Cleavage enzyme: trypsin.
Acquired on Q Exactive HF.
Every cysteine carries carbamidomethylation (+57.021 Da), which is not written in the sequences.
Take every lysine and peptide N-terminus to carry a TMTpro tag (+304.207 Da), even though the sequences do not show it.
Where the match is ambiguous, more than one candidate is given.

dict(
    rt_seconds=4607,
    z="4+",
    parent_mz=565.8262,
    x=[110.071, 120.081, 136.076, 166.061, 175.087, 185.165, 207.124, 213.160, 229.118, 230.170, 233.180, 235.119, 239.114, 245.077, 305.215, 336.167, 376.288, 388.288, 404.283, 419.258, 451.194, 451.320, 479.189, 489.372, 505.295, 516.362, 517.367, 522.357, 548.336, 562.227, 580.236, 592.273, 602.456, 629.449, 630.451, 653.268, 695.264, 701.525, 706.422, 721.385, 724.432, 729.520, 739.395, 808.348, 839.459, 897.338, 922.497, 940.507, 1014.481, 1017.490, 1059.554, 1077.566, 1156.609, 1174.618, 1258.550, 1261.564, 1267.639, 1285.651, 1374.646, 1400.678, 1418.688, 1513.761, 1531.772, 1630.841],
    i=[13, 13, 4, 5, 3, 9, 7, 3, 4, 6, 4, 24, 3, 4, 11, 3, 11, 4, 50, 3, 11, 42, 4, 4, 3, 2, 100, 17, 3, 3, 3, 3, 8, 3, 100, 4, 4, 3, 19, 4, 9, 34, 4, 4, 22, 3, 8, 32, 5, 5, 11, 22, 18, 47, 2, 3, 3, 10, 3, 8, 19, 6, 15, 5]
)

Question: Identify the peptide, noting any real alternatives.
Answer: VLLVIDEPHTDW(+15.99)AK, 90%

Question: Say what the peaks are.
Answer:
imm. H 110.071
LV-CO internal 185.165
PH-CO internal 207.124
LV internal 213.160
ID internal 229.118
PH internal 235.119
HT internal 239.114
DE internal 245.077
tag ion 305.215
PHT internal 336.167
a1 376.288
b1 404.283
PHTD internal 451.194
y1 451.320
DEPH internal 479.189
a2 489.372
b2 517.367
y2 522.357
a3 602.456
b3 630.451
PHTDW(+15.99) internal 653.268
a4 701.525
y3-H2O 706.422
y3 724.432
b4 729.520
y4 839.459
y5-H2O 922.497
y5 940.507
y6-H2O 1059.554
y6 1077.566
y7-H2O 1156.609
y7 1174.618
y8-H2O 1285.651
y9-H2O 1400.678
y9 1418.688
y10-H2O 1513.761
y10 1531.772
y11 1630.841

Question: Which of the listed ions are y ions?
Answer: y1, y2, y3, y4, y5, y6, y7, y9, y10 and y11.

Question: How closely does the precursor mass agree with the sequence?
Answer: Calculation gives m/z 565.8263, hence an error of -0.1 ppm.

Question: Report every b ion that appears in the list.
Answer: b1, b2, b3 and b4.

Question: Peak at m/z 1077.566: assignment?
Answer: It is y6 at m/z 1077.566: the last 6 residues (HTDWAK), charge 1+.